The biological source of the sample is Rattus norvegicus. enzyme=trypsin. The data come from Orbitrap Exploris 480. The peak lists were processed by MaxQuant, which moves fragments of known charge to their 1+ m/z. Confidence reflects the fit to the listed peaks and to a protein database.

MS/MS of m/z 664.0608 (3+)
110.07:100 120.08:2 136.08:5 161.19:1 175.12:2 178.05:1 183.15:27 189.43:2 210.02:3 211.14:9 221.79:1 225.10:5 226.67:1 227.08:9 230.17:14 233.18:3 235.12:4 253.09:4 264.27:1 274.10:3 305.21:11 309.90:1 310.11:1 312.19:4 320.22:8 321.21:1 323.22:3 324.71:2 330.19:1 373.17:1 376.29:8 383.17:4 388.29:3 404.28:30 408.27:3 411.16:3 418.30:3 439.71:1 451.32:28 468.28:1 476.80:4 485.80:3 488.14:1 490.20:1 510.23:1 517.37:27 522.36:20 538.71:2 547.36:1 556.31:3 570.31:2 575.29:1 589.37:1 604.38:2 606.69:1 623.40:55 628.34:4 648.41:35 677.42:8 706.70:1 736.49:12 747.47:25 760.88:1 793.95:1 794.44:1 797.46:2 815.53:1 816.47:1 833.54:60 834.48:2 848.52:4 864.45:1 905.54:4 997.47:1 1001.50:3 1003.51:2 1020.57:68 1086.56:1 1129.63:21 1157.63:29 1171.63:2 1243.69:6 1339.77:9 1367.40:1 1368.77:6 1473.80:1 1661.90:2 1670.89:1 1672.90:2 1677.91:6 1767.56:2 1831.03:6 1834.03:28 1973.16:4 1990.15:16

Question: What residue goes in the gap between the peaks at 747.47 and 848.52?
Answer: The distance between the peaks is 101.05, which fits the residue mass of threonine (T), 101.05.

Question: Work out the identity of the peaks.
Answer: 451.32 -> y1 +K[+304.2071], 522.36 -> y2 +A, 623.40 -> y3 +T, 736.49 -> y4 +I, 833.54 -> y5 +P, 485.80 -> y6^2 +H, 1243.69 -> y9 +TGD, 1473.80 -> y11 +MV, 793.95 -> y12^2 +I, 404.28 -> b1 +[+304.2071]-V, 517.37 -> b2 +I, 648.41 -> b3 +M, 747.47 -> b4 +V, 848.52 -> b5 +T, 905.54 -> b6 +G, 1020.57 -> b7 +D, 1157.63 -> b8 +H, 815.53 -> y5-H2O, 408.27 -> y5-H2O^2, 476.80 -> y6-H2O^2, 570.31 -> b8-H2O^2, 376.29 -> a1, 1129.63 -> a8, 1990.15 -> parent, 183.15 -> int PI-CO, 211.14 -> int PI, 225.10 -> int DH-CO, 235.12 -> int HP, 253.09 -> int DH, 274.10 -> int TGD, 310.11 -> int GDH, 312.19 -> int PIT, 373.17 -> int VTGD, 411.16 -> int TGDH, 110.07 -> Imm-H, 305.21 -> cleaved tag, 794.44 -> y12^2 isotope

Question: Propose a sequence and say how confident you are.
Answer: [+304.2071]-VIMVTGDHPITAK[+304.2071] (confidence 0.99)

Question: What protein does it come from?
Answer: Sodium/potassium-transporting ATPase subunit alpha-1 (Atp1a1, P06685), residues 613 to 625; the same sequence is also encoded elsewhere (other genes: 6).